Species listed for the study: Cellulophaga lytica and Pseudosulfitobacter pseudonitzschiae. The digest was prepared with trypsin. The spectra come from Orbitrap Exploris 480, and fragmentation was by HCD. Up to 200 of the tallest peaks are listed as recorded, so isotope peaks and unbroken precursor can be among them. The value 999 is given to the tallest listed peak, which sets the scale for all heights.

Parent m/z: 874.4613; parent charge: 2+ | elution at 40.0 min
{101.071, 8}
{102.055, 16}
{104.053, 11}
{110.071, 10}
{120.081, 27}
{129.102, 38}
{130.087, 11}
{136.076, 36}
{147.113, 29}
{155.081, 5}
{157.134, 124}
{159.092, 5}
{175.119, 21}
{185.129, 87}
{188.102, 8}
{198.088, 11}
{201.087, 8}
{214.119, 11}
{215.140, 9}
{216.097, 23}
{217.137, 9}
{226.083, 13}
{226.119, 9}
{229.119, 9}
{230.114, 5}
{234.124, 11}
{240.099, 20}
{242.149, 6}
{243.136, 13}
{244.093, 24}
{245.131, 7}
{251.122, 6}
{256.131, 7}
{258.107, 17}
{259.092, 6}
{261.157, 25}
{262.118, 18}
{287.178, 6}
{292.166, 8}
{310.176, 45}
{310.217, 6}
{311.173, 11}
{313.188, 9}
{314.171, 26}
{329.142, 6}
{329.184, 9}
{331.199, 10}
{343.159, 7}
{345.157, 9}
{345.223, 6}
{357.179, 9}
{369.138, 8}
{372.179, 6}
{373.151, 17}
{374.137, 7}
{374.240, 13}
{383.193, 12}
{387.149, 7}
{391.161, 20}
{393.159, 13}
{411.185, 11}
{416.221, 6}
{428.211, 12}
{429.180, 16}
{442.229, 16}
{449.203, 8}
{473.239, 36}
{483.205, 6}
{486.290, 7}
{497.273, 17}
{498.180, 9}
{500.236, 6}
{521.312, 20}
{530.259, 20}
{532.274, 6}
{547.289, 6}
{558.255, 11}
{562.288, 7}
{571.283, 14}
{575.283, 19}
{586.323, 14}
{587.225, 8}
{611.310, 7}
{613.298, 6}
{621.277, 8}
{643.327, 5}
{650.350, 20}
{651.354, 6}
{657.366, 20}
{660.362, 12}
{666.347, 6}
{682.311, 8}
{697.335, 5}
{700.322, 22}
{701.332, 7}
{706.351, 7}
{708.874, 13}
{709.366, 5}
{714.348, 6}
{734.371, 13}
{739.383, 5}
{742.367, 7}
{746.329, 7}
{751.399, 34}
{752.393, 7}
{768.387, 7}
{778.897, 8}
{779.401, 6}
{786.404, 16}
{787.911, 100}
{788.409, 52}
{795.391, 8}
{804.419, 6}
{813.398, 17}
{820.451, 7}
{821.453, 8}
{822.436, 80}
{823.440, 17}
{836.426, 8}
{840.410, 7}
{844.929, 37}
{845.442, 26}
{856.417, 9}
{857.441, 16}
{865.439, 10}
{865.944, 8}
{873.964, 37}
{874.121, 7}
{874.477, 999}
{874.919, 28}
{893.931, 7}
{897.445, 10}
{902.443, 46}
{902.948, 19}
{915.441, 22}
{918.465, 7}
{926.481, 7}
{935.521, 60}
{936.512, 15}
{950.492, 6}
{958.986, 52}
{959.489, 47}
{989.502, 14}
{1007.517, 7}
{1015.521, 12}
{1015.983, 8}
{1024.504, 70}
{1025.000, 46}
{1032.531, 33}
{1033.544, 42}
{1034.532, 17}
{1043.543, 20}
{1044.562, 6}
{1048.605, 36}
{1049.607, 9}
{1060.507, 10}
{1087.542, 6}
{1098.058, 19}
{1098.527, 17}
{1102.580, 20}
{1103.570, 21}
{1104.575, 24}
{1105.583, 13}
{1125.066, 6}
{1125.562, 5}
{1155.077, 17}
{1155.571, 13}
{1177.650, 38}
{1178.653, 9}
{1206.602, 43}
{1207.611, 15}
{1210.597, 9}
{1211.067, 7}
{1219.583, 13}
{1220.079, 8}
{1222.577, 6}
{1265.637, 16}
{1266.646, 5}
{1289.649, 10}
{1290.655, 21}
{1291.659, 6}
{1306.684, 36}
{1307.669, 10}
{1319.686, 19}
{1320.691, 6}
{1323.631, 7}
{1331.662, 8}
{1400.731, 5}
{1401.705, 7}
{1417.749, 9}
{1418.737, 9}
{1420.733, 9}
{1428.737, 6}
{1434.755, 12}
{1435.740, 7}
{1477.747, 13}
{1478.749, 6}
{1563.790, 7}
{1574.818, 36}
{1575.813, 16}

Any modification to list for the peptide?
No, there is none to report.

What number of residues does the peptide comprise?
The peptide has 15 residues.

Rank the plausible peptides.
* LAEQEELIATEFLNK (prob. 99%)

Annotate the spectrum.
101.071 Imm-Q, 102.055 Imm-E, 120.081 Imm-F, 129.102 y1-H2O, 130.087 y1-NH3, 147.113 y1, 157.134 a2, 185.129 b2, 261.157 y2, 314.171 b3, 372.179 int(EEL), 374.240 y3, 387.149 int(EQE), 442.229 b4, 449.203 int(ATEF), 500.236 int(QEEL), 521.312 y4, 650.350 y5, 651.354 y5 13C, 682.311 b6-H2O, 700.322 b6, 701.332 b6 13C, 708.874 y12-H2O^2, 709.366 y12-NH3^2, 734.371 y6-NH3, 751.399 y6, 795.391 b7-H2O, 804.419 y7-H2O, 813.398 b7, 822.436 y7, 823.440 y7 13C, 926.481 b8, 935.521 y8, 1048.605 y9, 1049.607 y9 13C, 1177.650 y10, 1178.653 y10 13C, 1210.597 b11-NH3, 1289.649 y11-NH3, 1306.684 y11, 1434.755 y12, 1563.790 y13
Likely co-fragmented peptide: ALENFMLDNPGTIYKEEALYYK [z=3] - 310.176 y2, 428.211 b4, 473.239 y3, 575.283 b5, 586.323 y4, 657.366 y5, 786.404 y6, 915.441 y7, 1043.543 y8, 1206.602 y9, 1319.686 y10, 1420.733 y11, 1574.818 y13